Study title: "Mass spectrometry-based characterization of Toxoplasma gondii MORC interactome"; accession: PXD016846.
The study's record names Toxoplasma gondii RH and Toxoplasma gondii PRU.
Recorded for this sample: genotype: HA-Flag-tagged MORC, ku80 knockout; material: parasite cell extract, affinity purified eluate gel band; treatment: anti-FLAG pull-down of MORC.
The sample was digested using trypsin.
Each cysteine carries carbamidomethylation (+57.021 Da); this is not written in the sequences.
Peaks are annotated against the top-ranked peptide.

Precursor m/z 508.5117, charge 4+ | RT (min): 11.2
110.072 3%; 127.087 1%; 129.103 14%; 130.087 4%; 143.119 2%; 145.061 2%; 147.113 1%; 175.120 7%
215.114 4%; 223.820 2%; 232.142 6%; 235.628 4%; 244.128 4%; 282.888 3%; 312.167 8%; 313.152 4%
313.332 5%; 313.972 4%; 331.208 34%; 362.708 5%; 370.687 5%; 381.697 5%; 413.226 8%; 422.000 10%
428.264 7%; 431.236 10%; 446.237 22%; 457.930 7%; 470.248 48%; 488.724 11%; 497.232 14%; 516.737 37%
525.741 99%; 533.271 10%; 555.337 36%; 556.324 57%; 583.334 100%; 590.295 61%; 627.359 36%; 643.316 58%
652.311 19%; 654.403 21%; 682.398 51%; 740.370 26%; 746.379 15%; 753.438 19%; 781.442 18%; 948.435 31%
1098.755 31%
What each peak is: 175.120 (y1) | 232.142 (y2) | 331.208 (y3) | 446.237 (y4) | 533.271 (y5) | 590.295 (y6) | 746.379 (y8) | 948.435 (y10) | 413.226 (b3) | 470.248 (b4) | 235.628 (b4 2+) | 583.334 (b5) | 682.398 (b6) | 753.438 (b7) | 643.316 (b12 2+) | 215.114 (y2-NH3) | 555.337 (a5) | 654.403 (a6) | 145.061 (SG internal) | 244.128 (DK internal)
Proposed peptides:
1. RQQGLVASDKDSGVGSDVGR, 0.99
Chemical formula: C81H139N29O32 | Monoisotopic mass: 2030.0141 Da | Precursor mass error: +1.8 ppm | Cleavages seen: 13 of 19 | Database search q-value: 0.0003 | Measured neutral mass: 2030.018 Da | Order not shown by the fragments: R1-Q3, S8-K10, D11-S12, G13-V14